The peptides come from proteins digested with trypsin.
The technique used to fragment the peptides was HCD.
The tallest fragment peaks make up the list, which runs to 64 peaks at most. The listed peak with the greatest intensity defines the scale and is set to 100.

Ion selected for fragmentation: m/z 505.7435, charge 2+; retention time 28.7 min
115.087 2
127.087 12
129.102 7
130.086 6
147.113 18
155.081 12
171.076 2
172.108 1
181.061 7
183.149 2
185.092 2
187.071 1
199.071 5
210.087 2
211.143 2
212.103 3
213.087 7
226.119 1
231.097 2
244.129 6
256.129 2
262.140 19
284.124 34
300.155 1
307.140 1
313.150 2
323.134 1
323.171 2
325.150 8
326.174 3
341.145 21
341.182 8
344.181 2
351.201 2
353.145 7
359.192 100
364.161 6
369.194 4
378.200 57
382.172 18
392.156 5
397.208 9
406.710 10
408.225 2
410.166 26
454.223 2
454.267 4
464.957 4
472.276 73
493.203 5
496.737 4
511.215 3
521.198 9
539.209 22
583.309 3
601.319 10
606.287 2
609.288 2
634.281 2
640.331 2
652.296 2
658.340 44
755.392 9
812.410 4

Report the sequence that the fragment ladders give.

With m/z 505.7435 and charge 2+, the precursor has a neutral mass of 1009.472 Da.

y ladder from the C-terminus, baseline water + proton = 19.018:
y1 147.113: +128.095 = K
y2 262.140: +115.027 = D
y3 359.192: +97.052 = P
y4 472.276: +113.084 = L/I
y5 601.319: +129.043 = E
y6 658.340: +57.021 = G
y7 755.392: +97.052 = P
y8 812.410: +57.018 = G
Step from the last y ion to MH+: 198.07 = a gap of unknown composition

b series, read from the N-terminus, starting from a proton (1.007):
b ion 199.071: +198.064 = a gap of unknown composition
b ion 353.145: +154.074 = a mass that would fit G + P
b ion 410.166: +57.021 = G
b ion 539.209: +129.043 = E
b ion 652.296: +113.087 = L/I
The last b ion falls 340.17 short of MH+ minus water, which corresponds to a gap of unknown composition

Putting the steps together: {198.064}GPGELPDK. This is not a full sequence. Each L may be isoleucine.

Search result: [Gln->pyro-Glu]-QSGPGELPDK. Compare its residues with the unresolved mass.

[Gln->pyro-Glu]-QS weighs 198.064, for the gap of 198.064.
Peptide mass: 1009.472 Da (calculated).

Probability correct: 0.99
Labelled peaks:
m/z 147.113: y(1)
m/z 262.140: y(2)
m/z 359.192: y(3)
m/z 472.276: y(4)
m/z 601.319: y(5)
m/z 658.340: y(6)
m/z 755.392: y(7)
m/z 378.200: y(7)++
m/z 812.410: y(8)
m/z 406.710: y(8)++
m/z 199.071: b(2)
m/z 353.145: b(4)
m/z 410.166: b(5)
m/z 539.209: b(6)
m/z 652.296: b(7)
m/z 129.102: y(1)-H2O
m/z 130.086: y(1)-NH3
m/z 244.129: y(2)-H2O
m/z 341.182: y(3)-H2O
m/z 454.267: y(4)-H2O
m/z 583.309: y(5)-H2O
m/z 640.331: y(6)-H2O
m/z 369.194: y(7)-H2O++
m/z 181.061: b(2)-H2O
m/z 392.156: b(5)-H2O
m/z 521.198: b(6)-H2O
m/z 634.281: b(7)-H2O
m/z 171.076: a(2)
m/z 325.150: a(4)
m/z 382.172: a(5)
m/z 511.215: a(6)
m/z 496.737: p-H2O++
m/z 127.087: internal GP-CO
m/z 155.081: internal GP
m/z 183.149: internal LP-CO
m/z 185.092: internal PD-CO
m/z 187.071: internal GE
m/z 211.143: internal LP
m/z 212.103: internal GPG
m/z 213.087: internal PD
m/z 284.124: internal PGE
m/z 300.155: internal GEL
m/z 341.145: internal GPGE
m/z 397.208: internal PGEL
m/z 609.288: internal PGELPD